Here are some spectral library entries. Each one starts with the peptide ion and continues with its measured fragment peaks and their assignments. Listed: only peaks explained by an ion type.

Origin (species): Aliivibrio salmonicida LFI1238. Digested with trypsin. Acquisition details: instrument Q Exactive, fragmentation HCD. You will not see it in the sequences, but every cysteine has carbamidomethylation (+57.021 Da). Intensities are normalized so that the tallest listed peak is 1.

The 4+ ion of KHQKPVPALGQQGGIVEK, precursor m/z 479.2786
```
147.113(0.51) y1
228.134(0.34) int. GGI
258.144(0.53) y2-H2O
266.161(0.26) b2
276.155(0.67) y2
375.223(0.75) y3
443.766(0.94) b8++
500.308(0.65) b9++
528.817(0.26) b10++
545.327(0.38) y5
592.849(0.29) b11++
602.350(1.00) y6
713.382(0.48) y7-NH3
718.434(0.33) b6
```
Conf.: high